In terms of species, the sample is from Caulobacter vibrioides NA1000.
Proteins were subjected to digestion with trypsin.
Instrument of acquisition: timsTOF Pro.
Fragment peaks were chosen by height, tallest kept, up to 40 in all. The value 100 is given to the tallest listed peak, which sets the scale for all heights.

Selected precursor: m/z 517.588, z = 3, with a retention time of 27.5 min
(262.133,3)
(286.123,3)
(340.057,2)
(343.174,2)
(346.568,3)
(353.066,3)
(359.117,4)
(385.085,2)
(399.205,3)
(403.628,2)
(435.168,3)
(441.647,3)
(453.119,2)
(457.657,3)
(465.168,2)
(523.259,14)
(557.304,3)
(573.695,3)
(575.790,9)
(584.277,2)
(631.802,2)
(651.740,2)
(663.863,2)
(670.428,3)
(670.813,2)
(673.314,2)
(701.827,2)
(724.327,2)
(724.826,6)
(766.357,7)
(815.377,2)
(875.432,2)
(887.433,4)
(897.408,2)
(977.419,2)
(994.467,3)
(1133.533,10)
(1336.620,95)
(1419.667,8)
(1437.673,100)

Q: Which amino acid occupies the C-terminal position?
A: Arginine, R.

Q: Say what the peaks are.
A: 523.259 y4, 262.133 y4(2+), 766.357 y6 +GW, 897.408 y7 +M, 994.467 y8 +P, 575.790 y9(2+) +R, 1336.620 y11 +GE, 1437.673 y12 +T, 557.304 b5, 343.174 y3-NH3, 977.419 y8-NH3, 1133.533 y9-NH3, 631.802 y10-NH3(2+), 1419.667 y12-H2O, 286.123 int(PMG)

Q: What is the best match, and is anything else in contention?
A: LTGERPMGWYQGR (firm)